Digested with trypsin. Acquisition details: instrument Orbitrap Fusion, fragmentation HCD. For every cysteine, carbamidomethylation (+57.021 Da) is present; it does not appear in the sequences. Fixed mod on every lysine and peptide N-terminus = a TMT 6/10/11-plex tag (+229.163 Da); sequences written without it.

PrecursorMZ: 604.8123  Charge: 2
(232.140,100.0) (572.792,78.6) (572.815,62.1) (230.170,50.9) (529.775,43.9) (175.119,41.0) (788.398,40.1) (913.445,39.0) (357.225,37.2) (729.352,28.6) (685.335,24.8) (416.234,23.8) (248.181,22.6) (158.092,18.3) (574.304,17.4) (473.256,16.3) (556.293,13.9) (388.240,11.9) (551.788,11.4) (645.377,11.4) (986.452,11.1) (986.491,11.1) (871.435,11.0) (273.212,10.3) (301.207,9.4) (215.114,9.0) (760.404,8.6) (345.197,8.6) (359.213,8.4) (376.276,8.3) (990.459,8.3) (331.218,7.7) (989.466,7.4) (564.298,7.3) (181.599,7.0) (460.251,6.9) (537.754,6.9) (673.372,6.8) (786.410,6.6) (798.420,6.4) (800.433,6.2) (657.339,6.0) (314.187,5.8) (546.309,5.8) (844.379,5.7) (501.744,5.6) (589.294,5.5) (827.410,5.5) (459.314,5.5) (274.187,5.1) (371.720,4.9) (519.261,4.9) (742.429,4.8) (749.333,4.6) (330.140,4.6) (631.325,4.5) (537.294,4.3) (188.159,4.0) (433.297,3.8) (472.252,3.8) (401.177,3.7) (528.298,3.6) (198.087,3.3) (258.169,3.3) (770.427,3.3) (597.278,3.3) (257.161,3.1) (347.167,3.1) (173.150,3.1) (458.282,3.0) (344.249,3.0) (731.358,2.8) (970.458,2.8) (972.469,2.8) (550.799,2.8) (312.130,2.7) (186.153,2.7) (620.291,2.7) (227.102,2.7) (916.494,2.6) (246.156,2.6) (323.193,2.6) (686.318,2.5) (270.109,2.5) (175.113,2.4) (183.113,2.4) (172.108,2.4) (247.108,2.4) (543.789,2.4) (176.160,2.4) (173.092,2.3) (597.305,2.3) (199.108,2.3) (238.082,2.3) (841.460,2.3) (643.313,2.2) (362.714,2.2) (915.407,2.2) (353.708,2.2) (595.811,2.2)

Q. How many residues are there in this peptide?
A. The peptide has 8 residues.

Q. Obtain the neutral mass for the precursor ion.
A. 1207.610 Da = 2 × (m/z − 1.00728).

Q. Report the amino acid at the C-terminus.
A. Arginine (R).

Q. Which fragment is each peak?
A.
175.12 → y1
274.19 → y2
359.21 → b1
473.26 → b2
574.30 → b3
673.37 → b4
788.40 → b5
158.09 → y1-NH3
257.16 → y2-NH3
357.23 → y3-CH4SO
472.25 → y4-CH4SO
786.41 → y7-CH4SO
556.29 → b3-H2O
871.44 → b6-CH4SO
331.22 → a1
546.31 → a3
645.38 → a4
760.40 → a5
572.82 → prec-CH4SO^2
595.81 → prec-H2O^2
230.17 → whole tag

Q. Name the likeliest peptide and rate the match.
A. ENTVDM[Oxidation]VR
Confidence: near certain